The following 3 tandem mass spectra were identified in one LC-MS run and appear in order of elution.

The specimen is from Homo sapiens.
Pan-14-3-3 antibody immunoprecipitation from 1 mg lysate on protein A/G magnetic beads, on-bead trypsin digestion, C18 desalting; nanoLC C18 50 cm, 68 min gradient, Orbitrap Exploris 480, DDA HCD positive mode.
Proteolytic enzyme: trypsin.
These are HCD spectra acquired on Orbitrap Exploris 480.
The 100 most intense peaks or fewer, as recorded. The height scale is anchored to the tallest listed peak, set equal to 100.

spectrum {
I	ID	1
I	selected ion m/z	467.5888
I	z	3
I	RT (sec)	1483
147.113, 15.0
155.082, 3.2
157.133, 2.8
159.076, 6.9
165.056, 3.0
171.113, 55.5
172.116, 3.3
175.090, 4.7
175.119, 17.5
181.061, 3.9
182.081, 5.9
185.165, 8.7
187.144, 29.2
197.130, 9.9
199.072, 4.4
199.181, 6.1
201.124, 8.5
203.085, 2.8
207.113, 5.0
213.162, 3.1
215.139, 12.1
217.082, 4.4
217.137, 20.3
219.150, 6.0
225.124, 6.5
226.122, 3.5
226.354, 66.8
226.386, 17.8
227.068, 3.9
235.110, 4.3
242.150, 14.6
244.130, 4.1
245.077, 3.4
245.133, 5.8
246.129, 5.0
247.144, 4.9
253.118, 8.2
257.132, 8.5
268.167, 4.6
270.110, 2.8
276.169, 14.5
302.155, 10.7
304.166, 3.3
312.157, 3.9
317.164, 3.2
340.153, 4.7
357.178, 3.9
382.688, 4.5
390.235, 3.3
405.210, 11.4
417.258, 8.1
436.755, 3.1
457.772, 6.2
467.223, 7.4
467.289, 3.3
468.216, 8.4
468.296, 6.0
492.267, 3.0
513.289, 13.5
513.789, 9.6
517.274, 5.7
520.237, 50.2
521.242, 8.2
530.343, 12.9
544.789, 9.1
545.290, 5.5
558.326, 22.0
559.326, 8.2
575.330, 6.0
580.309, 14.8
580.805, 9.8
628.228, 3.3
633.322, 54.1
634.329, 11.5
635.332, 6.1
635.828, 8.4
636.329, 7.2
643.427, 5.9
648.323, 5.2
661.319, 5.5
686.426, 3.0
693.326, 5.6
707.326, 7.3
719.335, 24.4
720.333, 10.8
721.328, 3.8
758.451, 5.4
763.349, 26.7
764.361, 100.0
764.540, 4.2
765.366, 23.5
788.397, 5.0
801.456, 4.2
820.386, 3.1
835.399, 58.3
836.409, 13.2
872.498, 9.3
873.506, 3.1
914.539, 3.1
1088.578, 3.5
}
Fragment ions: 175.119 y1; 225.124 b2-NH3; 242.150 b2; 417.258 y3; 436.755 y7 2+; 492.267 y8-H2O 2+; 530.343 y4; 544.789 y9 2+; 545.290 y9 2+ isotope; 580.309 y10 2+; 635.828 y11-NH3 2+; 636.329 y11-NH3 2+ isotope; 643.427 y5; 758.451 y6; 872.498 y7; 873.506 y7 isotope; 1088.578 y9
First choice: LQASENDLLNKR
Estimated probability: 0.90

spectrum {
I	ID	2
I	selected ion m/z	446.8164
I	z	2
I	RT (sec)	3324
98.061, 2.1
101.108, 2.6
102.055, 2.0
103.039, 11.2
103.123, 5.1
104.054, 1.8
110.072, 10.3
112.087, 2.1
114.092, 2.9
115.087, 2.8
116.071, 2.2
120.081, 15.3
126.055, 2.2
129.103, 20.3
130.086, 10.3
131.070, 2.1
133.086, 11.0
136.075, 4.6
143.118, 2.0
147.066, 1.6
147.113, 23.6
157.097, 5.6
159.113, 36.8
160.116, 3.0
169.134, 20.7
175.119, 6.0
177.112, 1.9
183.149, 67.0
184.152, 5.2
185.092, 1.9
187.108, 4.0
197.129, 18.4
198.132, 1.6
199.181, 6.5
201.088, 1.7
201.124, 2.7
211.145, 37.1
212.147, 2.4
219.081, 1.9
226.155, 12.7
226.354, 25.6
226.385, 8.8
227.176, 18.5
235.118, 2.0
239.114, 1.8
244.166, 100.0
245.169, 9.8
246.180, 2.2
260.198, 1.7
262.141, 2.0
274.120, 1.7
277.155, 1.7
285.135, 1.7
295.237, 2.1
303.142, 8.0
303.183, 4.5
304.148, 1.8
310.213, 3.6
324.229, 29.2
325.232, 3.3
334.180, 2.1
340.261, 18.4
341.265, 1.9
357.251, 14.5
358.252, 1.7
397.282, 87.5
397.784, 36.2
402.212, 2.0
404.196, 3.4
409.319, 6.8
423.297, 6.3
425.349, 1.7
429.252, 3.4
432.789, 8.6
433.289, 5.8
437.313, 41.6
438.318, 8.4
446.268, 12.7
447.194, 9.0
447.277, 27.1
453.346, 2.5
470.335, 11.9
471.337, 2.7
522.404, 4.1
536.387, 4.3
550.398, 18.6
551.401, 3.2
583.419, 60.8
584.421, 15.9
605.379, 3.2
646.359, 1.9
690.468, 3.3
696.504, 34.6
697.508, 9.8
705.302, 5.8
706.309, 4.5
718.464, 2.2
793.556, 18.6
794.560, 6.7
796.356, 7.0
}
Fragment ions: 101.108 immonium K; 129.103 y1-H2O; 130.086 y1-NH3; 147.113 y1; 169.134 a2; 183.149 internal PI-CO; 184.152 internal PI-CO isotope; 197.129 b2; 198.132 b2 isotope; 199.181 internal IL-CO; 211.145 internal PI; 212.147 internal PI isotope; 226.155 y2-H2O; 227.176 internal IL; 244.166 y2; 245.169 y2 isotope; 310.213 b3; 324.229 internal PIL; 325.232 internal PIL isotope; 340.261 internal ILI; 341.265 internal ILI isotope; 357.251 y3; 358.252 y3 isotope; 397.282 y7 2+; 397.784 y7 2+ isotope; 423.297 b4; 437.313 internal PILI; 438.318 internal PILI isotope; 453.346 internal ILII; 470.335 y4; 471.337 y4 isotope; 536.387 b5; 550.398 internal PILII; 551.401 internal PILII isotope; 583.419 y5; 584.421 y5 isotope; 696.504 y6; 697.508 y6 isotope; 793.556 y7; 794.560 y7 isotope
First choice: VPILIIPK
Estimated probability: 0.99

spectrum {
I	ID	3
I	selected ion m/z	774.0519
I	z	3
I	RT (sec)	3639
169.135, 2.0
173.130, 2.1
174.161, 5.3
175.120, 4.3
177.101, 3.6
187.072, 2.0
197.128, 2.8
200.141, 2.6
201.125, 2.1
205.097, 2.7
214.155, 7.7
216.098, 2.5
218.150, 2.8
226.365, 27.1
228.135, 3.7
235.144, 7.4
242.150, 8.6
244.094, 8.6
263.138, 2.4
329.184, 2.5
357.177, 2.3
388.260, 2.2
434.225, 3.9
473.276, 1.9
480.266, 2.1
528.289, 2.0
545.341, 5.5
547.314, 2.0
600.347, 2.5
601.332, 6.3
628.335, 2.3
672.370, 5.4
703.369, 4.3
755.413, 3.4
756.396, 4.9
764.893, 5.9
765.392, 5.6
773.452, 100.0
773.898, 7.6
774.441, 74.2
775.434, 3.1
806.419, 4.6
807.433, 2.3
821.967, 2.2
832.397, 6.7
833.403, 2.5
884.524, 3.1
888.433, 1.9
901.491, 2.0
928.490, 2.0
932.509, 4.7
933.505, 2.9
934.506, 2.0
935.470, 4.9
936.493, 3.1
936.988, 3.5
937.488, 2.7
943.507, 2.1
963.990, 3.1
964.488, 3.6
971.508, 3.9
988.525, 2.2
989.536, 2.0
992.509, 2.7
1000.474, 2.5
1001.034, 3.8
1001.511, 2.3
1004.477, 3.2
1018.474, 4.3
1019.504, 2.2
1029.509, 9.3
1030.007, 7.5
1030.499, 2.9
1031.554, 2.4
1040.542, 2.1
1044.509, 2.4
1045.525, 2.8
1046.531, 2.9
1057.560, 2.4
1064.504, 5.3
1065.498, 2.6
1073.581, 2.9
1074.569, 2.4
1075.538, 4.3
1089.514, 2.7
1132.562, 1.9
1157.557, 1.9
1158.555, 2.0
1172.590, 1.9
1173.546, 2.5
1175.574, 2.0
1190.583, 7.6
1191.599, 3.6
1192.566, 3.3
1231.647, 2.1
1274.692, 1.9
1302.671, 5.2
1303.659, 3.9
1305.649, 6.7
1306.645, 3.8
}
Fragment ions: 175.120 y1; 235.144 a2; 263.138 b2; 601.332 y5; 672.370 y6; 832.397 y7; 833.403 y7 isotope; 935.470 y16 2+; 963.990 y17 2+; 964.488 y17 2+ isotope; 971.508 b9; 1000.474 y8-H2O; 1018.474 y8; 1029.509 y18 2+; 1030.007 y18 2+ isotope; 1064.504 b19-H2O 2+; 1089.514 y9; 1231.647 b11; 1302.671 b12
First choice: YVMGGPRPIPYAWC[Carbamidomethyl]APESLR
Estimated probability: 0.99